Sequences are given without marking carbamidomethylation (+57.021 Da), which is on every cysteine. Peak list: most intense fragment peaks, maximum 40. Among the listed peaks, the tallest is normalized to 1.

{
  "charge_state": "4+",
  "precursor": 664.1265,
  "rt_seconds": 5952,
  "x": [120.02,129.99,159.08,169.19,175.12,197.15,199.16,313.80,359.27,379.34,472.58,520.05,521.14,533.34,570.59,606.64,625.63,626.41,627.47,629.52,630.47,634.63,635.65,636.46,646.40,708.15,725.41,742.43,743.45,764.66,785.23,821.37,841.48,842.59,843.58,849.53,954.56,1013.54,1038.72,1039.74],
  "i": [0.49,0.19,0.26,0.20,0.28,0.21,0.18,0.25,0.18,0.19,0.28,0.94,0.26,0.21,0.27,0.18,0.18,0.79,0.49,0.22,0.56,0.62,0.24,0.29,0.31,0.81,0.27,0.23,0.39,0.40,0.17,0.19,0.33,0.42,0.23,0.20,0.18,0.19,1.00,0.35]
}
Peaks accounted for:
- 175.12: y1
- 533.34: y4
- 630.47: y5
- 743.45: y6
- 842.59: y7
- 1038.72: y9
- 520.05: y9 2+
- 570.59: y10 2+
- 634.63: y12 2+
- 708.15: y13 2+
- 472.58: y13 3+
- 764.66: y14 2+
- 821.37: y15 2+
- 1013.54: b10
- 625.63: y12-H2O 2+
- 120.02: imm(F)
- 843.58: y7 iso1
- 1039.74: y9 iso1
Sequence: TAPVISESEVLLFGATPVVLPTEKR
Posterior probability: 0.99
Runners-up: -
Calculated mass: 2652.4738 Da
Error: +1.2 ppm
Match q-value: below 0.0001
Protein match: Uncharacterized protein (TGME49_234250, S8ETW5)
Species: Toxoplasma gondii
Neutral mass: 2652.477 Da
Residues the ladder does not order: T1-V10, G14-A15, P17-V18, T22-K24

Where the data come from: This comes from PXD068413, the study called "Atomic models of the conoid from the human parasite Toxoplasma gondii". Species: Toxoplasma gondii. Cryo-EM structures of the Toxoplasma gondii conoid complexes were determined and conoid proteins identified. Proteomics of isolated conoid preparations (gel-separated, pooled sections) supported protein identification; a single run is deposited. Cleavage enzyme: trypsin. MS used: Orbitrap Eclipse. Fragment m/z values are accurate only to about 0.5.